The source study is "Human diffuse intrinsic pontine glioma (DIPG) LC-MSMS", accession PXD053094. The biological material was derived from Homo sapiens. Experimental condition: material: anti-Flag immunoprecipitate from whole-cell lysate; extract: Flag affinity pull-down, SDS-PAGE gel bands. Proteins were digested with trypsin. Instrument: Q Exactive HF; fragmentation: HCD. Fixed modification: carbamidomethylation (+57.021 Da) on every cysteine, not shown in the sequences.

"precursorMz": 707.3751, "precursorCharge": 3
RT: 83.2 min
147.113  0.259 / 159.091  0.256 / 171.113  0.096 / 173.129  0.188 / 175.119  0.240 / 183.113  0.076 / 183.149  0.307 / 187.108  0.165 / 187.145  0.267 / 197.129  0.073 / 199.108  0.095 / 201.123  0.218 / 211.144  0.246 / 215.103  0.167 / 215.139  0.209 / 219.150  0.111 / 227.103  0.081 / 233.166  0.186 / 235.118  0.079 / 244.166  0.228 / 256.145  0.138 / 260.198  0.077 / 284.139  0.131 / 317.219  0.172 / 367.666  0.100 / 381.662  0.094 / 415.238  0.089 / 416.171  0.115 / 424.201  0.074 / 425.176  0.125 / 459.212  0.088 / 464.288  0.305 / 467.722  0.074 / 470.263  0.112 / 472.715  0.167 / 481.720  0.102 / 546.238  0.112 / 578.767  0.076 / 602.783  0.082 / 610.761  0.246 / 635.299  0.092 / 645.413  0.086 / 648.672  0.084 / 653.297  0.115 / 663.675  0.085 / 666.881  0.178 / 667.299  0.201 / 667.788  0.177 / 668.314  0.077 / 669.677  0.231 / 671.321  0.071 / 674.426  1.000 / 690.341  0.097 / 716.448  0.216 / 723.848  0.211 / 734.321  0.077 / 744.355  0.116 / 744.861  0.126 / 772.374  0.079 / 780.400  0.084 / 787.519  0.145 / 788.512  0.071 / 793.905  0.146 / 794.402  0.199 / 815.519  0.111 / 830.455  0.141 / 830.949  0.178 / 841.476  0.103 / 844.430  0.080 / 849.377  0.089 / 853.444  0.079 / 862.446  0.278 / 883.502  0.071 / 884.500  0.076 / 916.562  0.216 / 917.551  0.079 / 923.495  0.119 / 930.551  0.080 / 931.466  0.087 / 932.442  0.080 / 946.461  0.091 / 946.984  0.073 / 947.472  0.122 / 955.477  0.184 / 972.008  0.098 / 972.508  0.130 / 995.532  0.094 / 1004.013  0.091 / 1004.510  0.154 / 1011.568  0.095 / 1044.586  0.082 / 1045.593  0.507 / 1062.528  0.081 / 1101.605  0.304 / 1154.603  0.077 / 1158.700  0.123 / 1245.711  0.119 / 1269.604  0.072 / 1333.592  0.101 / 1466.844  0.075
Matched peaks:
y1	147.113
imm W	159.091
a2	183.149
b2	211.144
y2	260.198
y3	317.219
int. PIFG	415.238
int. SIEE	459.212
y4	464.288
b8-H2O²⁺	472.715
b8²⁺	481.720
b10²⁺	602.783
b11²⁺	667.299
y17³⁺	669.677
y6	674.426
b12²⁺	723.848
b13²⁺	772.374
y15-H2O²⁺	853.444
y15²⁺	862.446
y8	916.562
y17-CH4SO²⁺	972.008
y17-CH4SO²⁺ M+1	972.508
y17²⁺	1004.013
y17²⁺ M+1	1004.510
y9	1045.593
y11	1245.711
b11-CH4SO	1269.604
b11	1333.592
Suggested sequence: IPWHM[+15.9949]GHSIEEIPIFGLK
Confidence in the match: 0.99
Alternatives: -
PTMs: oxidation on M5; Molecular formula: C100H150N24O25S; Error: +5.2 ppm; Intensity explained: 39%; Bond coverage: 14 of 17; Protein's organism: Homo sapiens; Residues the ladder does not order: H4-H7